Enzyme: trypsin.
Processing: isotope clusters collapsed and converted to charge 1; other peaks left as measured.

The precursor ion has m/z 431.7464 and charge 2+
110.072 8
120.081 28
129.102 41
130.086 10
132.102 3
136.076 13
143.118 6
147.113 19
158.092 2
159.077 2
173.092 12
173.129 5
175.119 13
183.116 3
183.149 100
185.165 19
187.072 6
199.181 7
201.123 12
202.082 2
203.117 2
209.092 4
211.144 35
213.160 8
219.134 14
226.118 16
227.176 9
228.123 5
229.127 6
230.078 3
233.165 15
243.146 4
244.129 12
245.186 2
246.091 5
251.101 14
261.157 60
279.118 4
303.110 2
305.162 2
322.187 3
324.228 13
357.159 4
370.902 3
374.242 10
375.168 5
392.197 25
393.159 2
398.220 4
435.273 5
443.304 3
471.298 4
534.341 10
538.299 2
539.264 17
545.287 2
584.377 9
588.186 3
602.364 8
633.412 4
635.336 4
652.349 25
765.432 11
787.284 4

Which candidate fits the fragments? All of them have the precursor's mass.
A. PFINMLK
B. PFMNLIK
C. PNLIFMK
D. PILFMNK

PILFMNK, listed as D.

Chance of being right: 99%
Peak assignments:
- 183.149: a2
- 261.157: y2
- 129.102: y1-H2O
- 211.144: b2
- 120.081: imm(F)
- 392.197: y3
- 652.349: y5
- 147.113: y1
- 539.264: y4
- 324.228: b3
- 244.129: y2-NH3
- 765.432: y6
- 130.086: y1-NH3
- 374.242: internal ILF
- 227.176: internal IL
- 199.181: internal IL-CO
- 246.091: internal MN
- 375.168: y3-NH3
- 279.118: internal FM
- 471.298: b4
- 243.146: y2-H2O
- 443.304: a4
- 393.159: internal FMN